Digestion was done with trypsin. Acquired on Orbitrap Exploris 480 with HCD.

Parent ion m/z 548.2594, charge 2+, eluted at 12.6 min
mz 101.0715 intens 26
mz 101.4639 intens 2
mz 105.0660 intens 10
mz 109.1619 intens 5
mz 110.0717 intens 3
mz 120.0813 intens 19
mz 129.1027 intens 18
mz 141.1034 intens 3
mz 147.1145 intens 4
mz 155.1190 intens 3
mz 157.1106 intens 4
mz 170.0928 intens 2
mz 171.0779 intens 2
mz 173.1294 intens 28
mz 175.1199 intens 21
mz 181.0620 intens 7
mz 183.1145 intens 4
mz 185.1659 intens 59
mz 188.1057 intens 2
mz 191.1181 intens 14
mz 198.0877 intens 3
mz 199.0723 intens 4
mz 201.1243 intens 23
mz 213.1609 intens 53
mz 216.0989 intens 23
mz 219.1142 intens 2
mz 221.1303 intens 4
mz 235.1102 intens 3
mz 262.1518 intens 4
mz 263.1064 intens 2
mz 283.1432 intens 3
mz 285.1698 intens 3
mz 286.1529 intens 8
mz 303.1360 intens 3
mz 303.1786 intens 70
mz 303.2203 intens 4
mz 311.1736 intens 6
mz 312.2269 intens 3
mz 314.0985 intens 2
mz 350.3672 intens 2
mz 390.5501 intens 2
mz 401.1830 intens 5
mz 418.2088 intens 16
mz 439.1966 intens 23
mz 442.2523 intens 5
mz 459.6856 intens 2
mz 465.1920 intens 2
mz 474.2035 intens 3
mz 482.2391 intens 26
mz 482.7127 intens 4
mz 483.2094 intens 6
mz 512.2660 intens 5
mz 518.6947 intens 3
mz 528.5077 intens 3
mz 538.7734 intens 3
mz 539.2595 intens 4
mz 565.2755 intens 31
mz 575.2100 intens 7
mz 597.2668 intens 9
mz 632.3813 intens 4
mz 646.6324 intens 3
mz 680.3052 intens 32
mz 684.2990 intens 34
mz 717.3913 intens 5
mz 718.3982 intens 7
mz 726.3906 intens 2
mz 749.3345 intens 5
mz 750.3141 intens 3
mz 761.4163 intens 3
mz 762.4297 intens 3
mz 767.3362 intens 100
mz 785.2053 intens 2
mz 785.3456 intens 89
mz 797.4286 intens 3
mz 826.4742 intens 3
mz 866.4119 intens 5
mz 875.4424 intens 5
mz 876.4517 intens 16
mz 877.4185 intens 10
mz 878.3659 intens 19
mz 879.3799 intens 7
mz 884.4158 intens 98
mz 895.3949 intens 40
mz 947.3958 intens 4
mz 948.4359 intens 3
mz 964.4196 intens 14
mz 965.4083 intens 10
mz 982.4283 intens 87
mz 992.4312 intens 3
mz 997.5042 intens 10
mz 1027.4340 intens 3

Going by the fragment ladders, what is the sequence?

Precursor m/z 548.2594, charge 2+, neutral mass 1094.504 Da.

y-ion ladder, read starting at the C-terminus, from H2O plus a proton (19.018):
y1 175.1199: +156.1021 = R
y2 303.1786: +128.0587 = Q
y3 418.2088: +115.0302 = D
y4 565.2755: +147.0667 = F
y5 680.3052: +115.0297 = D
y6 767.3362: +87.0310 = S
y7 895.3949: +128.0587 = Q
y8 982.4283: +87.0334 = S
The gap from the last y ion to the whole peptide (MH+) is 113.08, which corresponds to L/I

Record: peptide ISQSDFDQR, matched; mass 1094.499 Da, calculated. Note that the steps do not separate L from I.

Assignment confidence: very strong, 99%
Peaks accounted for: immonium Q = 101.0715; immonium F = 120.0813; y1-H2O+ = 157.1106; a2+ = 173.1294; y1+ = 175.1199; b2-H2O+ = 183.1145; internal-SQ-CO = 188.1057; internal-SQ-H2O = 198.0877; b2+ = 201.1243; internal-SQ = 216.0989; internal-DF-CO = 235.1102; internal-DF = 263.1064; y4++ = 283.1432; y2-H2O+ = 285.1698; y2-NH3+ = 286.1529; y2+ = 303.1786; b3-H2O+ = 311.1736; y3-NH3+ = 401.1830; y3+ = 418.2088; y7-H2O++ = 439.1966; y8-H2O++ = 482.7127; y8-NH3++ = 483.2094; prec-H2O++ = 539.2595; y4+ = 565.2755; y5+ = 680.3052; y6-NH3+ = 750.3141; y6+ = 767.3362; y7-NH3+ = 878.3659; y7+ = 895.3949; y8-H2O+ = 964.4196; y8-NH3+ = 965.4083; y8+ = 982.4283